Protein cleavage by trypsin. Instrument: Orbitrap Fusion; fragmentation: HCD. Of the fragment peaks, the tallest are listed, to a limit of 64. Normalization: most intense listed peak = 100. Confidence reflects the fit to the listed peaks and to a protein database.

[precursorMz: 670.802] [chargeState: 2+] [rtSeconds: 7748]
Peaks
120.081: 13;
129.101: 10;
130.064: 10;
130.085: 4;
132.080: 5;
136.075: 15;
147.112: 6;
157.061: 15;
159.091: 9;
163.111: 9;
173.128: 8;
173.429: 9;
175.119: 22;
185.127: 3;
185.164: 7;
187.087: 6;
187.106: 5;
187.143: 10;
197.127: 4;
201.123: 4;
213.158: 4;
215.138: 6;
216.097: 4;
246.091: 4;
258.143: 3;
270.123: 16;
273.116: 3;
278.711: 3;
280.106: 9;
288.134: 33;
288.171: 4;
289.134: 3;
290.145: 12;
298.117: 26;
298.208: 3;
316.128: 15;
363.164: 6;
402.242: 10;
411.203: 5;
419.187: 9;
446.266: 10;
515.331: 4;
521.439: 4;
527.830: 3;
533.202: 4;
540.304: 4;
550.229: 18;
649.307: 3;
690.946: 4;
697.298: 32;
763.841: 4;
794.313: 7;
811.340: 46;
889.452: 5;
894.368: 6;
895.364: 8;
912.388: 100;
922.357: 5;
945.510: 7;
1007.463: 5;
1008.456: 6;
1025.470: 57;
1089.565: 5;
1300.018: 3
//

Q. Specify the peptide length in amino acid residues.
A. 10 residues in total.

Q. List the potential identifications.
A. EWLTNFMEDR [very strong, 99%]

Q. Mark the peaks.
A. 912.388 is y7 | 1025.470 is y8 | 811.340 is y6 | 288.134 is a2 | 697.298 is y5 | 298.117 is b2-18 | 175.119 is y1 | 550.229 is y4 | 316.128 is b2 | 120.081 is imm(F) | 290.145 is y2 | 187.143 is LT-28 internal | 159.091 is imm(W) | 419.187 is y3 | 895.364 is y7-17 | 794.313 is y6-17 | 215.138 is LT internal | 363.164 is TNF internal | 1007.463 is y8-18 | 411.203 is b3-18 | 216.097 is TN internal | 197.127 is LT-18 internal | 533.202 is y4-17 | 273.116 is y2-17